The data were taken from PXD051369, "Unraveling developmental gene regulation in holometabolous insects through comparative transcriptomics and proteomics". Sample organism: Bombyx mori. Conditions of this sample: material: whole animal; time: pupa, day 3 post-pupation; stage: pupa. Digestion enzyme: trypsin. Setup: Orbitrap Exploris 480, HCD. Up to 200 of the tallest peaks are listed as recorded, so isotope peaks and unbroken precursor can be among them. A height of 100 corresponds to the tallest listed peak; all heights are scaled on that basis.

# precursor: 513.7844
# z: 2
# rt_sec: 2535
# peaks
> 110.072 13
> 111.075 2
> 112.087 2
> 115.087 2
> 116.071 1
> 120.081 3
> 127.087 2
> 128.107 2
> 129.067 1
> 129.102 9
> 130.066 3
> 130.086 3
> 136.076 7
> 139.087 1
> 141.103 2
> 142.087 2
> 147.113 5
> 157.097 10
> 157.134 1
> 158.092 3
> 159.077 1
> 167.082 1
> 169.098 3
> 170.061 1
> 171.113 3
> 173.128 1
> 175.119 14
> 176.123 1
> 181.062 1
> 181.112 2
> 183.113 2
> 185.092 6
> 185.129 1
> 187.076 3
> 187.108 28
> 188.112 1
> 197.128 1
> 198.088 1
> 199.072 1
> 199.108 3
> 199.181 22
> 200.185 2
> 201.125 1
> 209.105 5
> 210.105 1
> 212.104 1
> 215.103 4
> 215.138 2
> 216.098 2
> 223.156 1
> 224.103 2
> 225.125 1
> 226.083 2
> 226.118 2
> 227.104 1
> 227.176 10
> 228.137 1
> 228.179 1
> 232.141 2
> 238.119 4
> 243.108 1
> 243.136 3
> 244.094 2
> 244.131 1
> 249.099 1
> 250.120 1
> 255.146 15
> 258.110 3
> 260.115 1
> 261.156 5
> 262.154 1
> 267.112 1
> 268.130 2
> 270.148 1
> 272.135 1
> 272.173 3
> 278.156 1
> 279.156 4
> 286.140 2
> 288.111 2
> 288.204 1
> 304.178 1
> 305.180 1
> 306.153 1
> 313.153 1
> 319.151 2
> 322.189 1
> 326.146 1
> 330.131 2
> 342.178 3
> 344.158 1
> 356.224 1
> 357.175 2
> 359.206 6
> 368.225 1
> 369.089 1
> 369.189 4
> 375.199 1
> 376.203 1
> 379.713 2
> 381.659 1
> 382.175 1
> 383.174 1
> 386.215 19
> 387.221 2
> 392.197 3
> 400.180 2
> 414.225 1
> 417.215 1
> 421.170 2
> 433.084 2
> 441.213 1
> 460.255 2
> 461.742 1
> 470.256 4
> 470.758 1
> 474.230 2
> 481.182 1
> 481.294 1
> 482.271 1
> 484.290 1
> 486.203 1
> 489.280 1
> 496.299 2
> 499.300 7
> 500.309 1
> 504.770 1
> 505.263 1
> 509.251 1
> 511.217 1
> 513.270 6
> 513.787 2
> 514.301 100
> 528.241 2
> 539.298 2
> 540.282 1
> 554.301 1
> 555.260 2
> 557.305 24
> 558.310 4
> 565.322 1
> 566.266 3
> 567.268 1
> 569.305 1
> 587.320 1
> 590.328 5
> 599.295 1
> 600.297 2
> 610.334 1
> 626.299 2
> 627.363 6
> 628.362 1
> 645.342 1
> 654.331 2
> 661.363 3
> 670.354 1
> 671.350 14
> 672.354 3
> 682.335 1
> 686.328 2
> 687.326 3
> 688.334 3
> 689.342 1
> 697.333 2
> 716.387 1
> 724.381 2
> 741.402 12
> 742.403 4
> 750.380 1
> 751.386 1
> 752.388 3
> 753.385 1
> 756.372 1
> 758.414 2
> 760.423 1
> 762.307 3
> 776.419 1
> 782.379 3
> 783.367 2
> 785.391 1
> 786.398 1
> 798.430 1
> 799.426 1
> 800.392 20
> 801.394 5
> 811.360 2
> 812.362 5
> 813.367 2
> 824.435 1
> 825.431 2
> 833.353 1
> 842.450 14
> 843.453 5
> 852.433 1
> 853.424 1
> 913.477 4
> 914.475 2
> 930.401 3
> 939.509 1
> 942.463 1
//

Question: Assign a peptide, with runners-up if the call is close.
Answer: LLENPTPSR
ID confidence: very high

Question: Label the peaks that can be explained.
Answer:
557.305: y5
199.181: a2
800.392: y7
175.119: y1
671.350: y6
227.176: b2
359.206: y3
801.394: y7 13C
913.477: y8
279.156: y5^2
558.310: y5 13C
672.354: y6 13C
782.379: y7-H2O
158.092: y1-NH3
342.178: y3-NH3
112.087: imm R-NH3
539.298: y5-H2O
914.475: y8 13C
513.787: p^2
268.130: TPS-H2O internal
783.367: y7-NH3
460.255: y4
286.140: TPS internal
200.185: a2 13C
313.153: NPT internal
540.282: y5-NH3
228.179: b2 13C
270.148: y5-H2O^2
176.123: y1 13C
262.154: y2
Probable co-eluting peptide: HALLEADVSSHAER, charge 3, m/z 512.26; its peaks: b2 209.105, b3 322.189, y3 375.199, y5 599.295, y6 686.328, b7 750.380, y7 785.391